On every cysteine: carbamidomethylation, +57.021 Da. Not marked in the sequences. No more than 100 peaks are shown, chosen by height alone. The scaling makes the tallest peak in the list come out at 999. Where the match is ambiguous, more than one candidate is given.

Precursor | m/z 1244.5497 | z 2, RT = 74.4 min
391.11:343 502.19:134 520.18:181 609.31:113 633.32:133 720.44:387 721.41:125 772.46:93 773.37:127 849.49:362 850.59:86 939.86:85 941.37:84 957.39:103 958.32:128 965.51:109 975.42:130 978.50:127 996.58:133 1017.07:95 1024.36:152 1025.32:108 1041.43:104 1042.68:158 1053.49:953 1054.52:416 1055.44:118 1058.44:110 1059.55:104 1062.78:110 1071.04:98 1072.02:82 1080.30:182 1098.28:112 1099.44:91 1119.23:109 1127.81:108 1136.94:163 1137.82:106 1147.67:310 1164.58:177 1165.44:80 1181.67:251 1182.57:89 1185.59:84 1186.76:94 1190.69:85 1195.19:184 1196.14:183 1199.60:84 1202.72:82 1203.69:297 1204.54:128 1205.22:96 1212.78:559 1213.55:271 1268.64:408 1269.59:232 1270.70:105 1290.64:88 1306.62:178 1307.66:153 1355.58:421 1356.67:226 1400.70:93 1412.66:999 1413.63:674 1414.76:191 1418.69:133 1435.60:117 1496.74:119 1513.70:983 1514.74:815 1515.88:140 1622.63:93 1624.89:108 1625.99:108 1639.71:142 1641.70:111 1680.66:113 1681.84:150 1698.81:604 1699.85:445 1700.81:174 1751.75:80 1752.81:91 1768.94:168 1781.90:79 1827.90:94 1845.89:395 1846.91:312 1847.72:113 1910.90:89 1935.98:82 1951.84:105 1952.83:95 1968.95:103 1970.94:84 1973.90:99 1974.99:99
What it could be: {"TNNGQQM[Oxidation]GQTGSSQGFESLEPFK": "90%"}
Precursor mass error: -5.0 ppm
Explained intensity: 62%
Bonds covered: 16 of 22
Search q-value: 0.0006
Protein: P146 adhesin like-protein, p97 paralog (p146, Q5ZZM3)
Residues: 1169-1191
Explained peaks:
1412.66  y13
1513.70  y14
1053.49  y9
1514.74  y14 M+1
1413.63  y13 M+1
1698.81  y16
1699.85  y16 M+1
1355.58  y12
1054.52  y9 M+1
1268.64  y11
1845.89  y17
720.44  y6
849.49  y7
391.11  y3
1846.91  y17 M+1
1181.67  y10
1269.59  y11 M+1
1356.67  y12 M+1
520.18  y4
1164.58  y10-17
1639.71  b16
633.32  y5
996.58  y8
975.42  b9
958.32  b9-17
978.50  y8-18 or y18-18(2+)
773.37  b7-17
721.41  y6 M+1
1496.74  y14-17
1435.60  b14
1641.70  y15
1058.44  b10-18
1951.84  b19-17
1968.95  b19
957.39  b9-18
1973.90  y18
1974.99  y18 M+1
1952.83  b19-17 M+1
1622.63  b16-17
1752.81  b17-17 M+1
1182.57  y10 M+1
850.59  y7 M+1
1751.75  b17-17
1165.44  y10-17 M+1

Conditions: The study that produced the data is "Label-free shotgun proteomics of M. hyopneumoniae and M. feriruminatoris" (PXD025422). Organisms in this study: Mesomycoplasma hyopneumoniae 232 and Mycoplasma feriruminatoris. Conditions of this sample: strain: 232; material: cells; medium: Hayflick medium without glucose with 0.5% sodium pyruvate; time: 48 h growth. Enzyme used for proteolysis: trypsin. Instrument and fragmentation method: LTQ Orbitrap Velos, CID. Fragments were measured at unit resolution, so match them within 0.5 m/z.